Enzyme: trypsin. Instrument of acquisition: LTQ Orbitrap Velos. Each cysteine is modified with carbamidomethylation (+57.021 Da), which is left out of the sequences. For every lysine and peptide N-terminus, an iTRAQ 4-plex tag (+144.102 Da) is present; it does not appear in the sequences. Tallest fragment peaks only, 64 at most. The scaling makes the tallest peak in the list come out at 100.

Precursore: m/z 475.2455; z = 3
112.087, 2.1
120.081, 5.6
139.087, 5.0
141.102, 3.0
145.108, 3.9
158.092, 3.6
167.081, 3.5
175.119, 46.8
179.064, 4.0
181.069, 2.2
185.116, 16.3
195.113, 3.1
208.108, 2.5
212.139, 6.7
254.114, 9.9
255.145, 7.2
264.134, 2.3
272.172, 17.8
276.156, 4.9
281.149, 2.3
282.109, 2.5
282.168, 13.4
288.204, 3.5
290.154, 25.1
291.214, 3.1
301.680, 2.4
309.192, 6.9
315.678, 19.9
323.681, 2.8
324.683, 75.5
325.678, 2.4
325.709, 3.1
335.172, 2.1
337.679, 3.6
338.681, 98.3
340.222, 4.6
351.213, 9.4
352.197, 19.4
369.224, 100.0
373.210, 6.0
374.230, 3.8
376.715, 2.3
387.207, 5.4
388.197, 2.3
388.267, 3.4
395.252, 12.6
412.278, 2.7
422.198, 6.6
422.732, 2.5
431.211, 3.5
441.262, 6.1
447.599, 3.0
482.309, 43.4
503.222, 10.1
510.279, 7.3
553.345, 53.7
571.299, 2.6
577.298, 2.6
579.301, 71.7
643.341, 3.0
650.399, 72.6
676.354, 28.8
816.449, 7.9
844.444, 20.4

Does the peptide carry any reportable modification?
Yes, this peptide carries phosphorylation on S4.

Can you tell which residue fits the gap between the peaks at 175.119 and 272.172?
Peak-to-peak difference 97.053; matches proline (P), residue mass 97.053.

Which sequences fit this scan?
HLDS[+79.9663]PPAIPPR (99%)

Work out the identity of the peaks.
imm. R-17 at 112.087 | intact tag at 145.108 | y1-17 at 158.092 | y1 at 175.119 | y3^2+ at 185.116 | PP internal at 195.113 | y2-17 at 255.145 | y2 at 272.172 | b1 at 282.168 | b4-98^2+ at 290.154 | b5-98^2+ at 338.681 | y3-18 at 351.213 | y3-17 at 352.197 | y3 at 369.224 | y7^2+ at 374.230 | b6-98^2+ at 387.207 | b2 at 395.252 | y4 at 482.309 | b3 at 510.279 | y5 at 553.345 | b4-98 at 579.301 | y6 at 650.399 | b5-98 at 676.354 | b7-98 at 844.444

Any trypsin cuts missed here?
No site was missed.

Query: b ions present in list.
b1, b2 and b3.